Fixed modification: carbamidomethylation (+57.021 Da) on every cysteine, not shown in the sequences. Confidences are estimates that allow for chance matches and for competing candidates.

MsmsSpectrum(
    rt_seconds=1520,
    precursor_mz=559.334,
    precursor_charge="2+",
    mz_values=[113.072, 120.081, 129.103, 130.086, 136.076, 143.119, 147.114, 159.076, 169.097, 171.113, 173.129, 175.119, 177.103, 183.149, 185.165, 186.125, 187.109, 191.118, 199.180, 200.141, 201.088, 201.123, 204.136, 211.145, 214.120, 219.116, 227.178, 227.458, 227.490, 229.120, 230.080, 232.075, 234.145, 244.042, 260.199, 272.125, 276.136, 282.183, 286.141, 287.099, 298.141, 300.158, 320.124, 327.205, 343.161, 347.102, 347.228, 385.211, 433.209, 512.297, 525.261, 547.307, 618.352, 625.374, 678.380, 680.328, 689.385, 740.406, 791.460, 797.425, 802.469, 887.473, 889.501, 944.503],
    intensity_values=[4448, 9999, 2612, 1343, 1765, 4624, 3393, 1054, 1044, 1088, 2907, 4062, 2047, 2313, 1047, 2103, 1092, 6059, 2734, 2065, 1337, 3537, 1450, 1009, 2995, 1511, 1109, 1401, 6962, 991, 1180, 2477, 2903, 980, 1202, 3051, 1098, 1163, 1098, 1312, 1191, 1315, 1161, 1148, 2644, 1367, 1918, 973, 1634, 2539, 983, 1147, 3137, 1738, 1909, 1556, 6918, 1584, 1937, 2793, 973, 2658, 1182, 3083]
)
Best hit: VNLLFGDIVK [90%]
Modifications: none; Calculated mass: 1116.6543 Da; Share of listed intensity explained: 19%; Cleavages seen: 4 of 9; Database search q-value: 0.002; Order not fixed by the main ion series: V1-N2, F5-V9
Ions assigned: 120.081 = immonium F; 147.114 = y1; 214.120 = b2; 129.103 = y1-H2O; 186.125 = a2; 791.460 = y7; 678.380 = y6; 130.086 = y1-NH3; 327.205 = b3

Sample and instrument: Protease: trypsin. Fragment spectra were generated by HCD and measured on Q Exactive HF.